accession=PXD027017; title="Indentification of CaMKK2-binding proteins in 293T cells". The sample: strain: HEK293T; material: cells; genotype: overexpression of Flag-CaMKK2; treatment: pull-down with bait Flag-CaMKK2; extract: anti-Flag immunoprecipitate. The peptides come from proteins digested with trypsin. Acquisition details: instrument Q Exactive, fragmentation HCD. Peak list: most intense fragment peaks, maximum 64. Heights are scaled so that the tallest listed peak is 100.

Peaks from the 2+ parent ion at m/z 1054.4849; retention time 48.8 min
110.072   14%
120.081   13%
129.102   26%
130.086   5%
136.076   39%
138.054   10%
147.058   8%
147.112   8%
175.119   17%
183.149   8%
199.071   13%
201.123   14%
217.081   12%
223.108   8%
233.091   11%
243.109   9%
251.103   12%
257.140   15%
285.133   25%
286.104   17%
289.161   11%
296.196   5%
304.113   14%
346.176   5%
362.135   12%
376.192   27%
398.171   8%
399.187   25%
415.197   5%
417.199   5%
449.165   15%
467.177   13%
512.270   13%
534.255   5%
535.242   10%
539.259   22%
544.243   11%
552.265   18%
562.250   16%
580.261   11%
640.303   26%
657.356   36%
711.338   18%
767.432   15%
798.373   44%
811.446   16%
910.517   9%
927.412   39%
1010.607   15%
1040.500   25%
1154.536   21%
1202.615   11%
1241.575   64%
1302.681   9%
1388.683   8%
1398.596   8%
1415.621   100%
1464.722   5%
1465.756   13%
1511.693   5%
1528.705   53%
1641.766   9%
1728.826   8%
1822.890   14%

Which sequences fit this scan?
YSESLLC[+71.0371]SNLESATYSNR - probable, 90%

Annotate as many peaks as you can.
136.076 Imm-Y, 175.119 y1, 199.071 internal SE-H2O, 201.123 internal SL, 217.081 internal SE, 223.108 a2, 233.091 b2-H2O, 251.103 b2, 286.104 internal SES-H2O, 289.161 y2, 304.113 internal SES, 362.135 b3-H2O, 376.192 y3, 417.199 internal SESL, 449.165 b4-H2O, 467.177 b4, 539.259 y4, 552.265 a5, 562.250 b5-H2O, 580.261 b5, 640.303 y5, 711.338 y6, 798.373 y7, 927.412 y8, 1040.500 y9, 1154.536 y10, 1241.575 y11, 1398.596 y12-NH3, 1415.621 y12, 1511.693 y13-NH3, 1528.705 y13, 1728.826 y15

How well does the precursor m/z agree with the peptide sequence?
Computed m/z 1054.4837, giving +1.2 ppm error.

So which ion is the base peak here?
m/z 1415.621: y12, the last 12 residues (CSNLESATYSNR), charge 1+.